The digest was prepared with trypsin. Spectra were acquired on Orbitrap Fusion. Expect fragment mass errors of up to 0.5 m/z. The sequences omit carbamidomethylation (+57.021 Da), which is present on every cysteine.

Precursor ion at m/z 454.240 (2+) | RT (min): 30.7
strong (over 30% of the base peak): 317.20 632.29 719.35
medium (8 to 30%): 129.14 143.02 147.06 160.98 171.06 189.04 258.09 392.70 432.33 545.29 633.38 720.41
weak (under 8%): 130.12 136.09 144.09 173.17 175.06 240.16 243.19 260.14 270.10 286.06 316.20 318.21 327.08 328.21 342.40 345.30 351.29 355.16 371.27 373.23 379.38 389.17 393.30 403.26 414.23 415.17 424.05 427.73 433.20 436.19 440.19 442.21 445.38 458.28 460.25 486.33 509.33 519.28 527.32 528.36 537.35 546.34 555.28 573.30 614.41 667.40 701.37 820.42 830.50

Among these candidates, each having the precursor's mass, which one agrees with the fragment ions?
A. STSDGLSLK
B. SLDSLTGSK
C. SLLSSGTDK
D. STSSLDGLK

The answer is D. b and y ions matched in the spectrum: 8 for A, 5 for B, 3 for C and 10 for D.

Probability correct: 0.99
Annotation: 129.14 = y1-18 | 147.06 = y1 | 160.98 = a2 | 171.06 = b2-18 | 189.04 = b2 | 243.19 = y2-17 | 258.09 = b3-18 | 260.14 = y2 | 317.20 = y3 | 414.23 = y4-18 | 432.33 = y4 | 433.20 = y4 iso1 | 458.28 = b5-18 | 527.32 = y5-18 | 545.29 = y5 | 546.34 = y5 iso1 | 573.30 = b6-18 | 614.41 = y6-18 | 632.29 = y6 | 633.38 = y6 iso1 | 701.37 = y7-18 | 719.35 = y7 | 720.41 = y7 iso1 | 820.42 = y8